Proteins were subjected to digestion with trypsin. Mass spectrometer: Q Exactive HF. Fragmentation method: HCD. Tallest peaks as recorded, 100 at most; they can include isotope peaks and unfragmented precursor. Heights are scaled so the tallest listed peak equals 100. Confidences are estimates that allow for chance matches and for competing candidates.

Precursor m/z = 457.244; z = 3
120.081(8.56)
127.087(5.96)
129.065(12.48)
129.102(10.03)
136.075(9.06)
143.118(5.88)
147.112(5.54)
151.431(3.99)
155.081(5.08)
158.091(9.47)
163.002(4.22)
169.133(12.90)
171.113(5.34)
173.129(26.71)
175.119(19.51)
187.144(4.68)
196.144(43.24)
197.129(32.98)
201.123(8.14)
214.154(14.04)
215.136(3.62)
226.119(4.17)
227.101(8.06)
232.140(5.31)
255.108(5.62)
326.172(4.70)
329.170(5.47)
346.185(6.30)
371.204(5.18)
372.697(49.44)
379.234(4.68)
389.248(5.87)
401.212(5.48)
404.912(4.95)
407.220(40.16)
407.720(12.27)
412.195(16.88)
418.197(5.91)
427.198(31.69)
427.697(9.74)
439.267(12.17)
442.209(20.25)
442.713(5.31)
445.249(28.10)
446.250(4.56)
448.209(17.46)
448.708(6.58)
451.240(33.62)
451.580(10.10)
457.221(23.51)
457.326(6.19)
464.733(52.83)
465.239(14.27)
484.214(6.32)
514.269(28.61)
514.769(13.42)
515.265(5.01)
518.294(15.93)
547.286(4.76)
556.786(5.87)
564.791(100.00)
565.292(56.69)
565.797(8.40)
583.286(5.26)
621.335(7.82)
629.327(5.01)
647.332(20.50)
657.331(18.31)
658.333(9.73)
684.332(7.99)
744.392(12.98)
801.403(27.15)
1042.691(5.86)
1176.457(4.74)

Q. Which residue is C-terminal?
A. Arginine, written R.

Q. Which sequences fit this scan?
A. QITVDRPDVNGR
Conf.: 99%
Other candidates: none in contention

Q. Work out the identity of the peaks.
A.
564.79: y10++
565.29: y10++ 13C
464.73: y8++
407.22: y7++
451.24: precursor-H2O+++
514.27: y9++
445.25: y4
173.13: internal-TV-CO
175.12: y1
657.33: y6
465.24: y8++ 13C
214.15: a2
514.77: y9++ 13C
407.72: y7++ 13C
658.33: y6 13C
158.09: y1-NH3
565.80: y10++ 13C2
201.12: internal-TV
621.34: y11++
484.21: internal-DRPD
346.19: y3
329.17: y6++
232.14: y2
371.20: internal-VDR
326.17: b3-NH3
446.25: y4 13C